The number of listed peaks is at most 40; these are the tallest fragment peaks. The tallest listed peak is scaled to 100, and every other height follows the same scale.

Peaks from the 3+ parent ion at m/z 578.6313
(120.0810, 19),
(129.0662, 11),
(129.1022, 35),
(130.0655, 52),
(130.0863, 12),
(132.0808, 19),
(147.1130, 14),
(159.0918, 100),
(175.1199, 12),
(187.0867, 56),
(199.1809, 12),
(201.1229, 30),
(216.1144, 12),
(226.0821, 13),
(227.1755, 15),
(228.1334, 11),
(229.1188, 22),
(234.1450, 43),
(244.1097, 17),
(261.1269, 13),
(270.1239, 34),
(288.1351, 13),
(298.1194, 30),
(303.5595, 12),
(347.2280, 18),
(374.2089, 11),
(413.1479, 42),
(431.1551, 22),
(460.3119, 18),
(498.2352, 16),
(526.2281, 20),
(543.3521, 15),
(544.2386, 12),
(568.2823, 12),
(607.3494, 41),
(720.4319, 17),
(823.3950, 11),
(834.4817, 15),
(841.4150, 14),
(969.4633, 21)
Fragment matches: y1-H2O (129.1022); y1-NH3 (130.0863); y1 (147.1130); imm. W (159.0918); int. LL-CO (199.1809); int. LS (201.1229); int. LL (227.1755); int. LN (228.1334); int. DL (229.1188); y2 (234.1450); int. IM(ox) (261.1269); a2 (288.1351); b2-H2O (298.1194); y3 (347.2280); int. IM(ox)L (374.2089); b3-H2O (413.1479); b3 (431.1551); y4 (460.3119); b4-H2O (526.2281); y5-CH4SO (543.3521); b4 (544.2386); y5 (607.3494); y6 (720.4319); y7 (834.4817)
Best hit: EWDLLNENIM(ox)LLSK [99%]
Calculated monoisotopic mass: 1732.8706 Da; Error: +0.9 ppm; Cleavages seen: 9 of 13; Source protein: 26S proteasome non-ATPase regulatory subunit 12 (PSMD12, Q2KJ25); Location: 79-92; Precursor neutral mass: 1732.872 Da; Order not shown by the fragments: E1-D3, L5-E7

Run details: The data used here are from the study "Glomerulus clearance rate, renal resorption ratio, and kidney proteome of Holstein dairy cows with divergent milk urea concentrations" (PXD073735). The sample comes from Bos taurus. Sample details: strain: German Holstein; material: kidney cortex and medulla; medium: total mixed ration, 15% crude protein. Digest: trypsin. Instrument for these spectra: Q Exactive HF.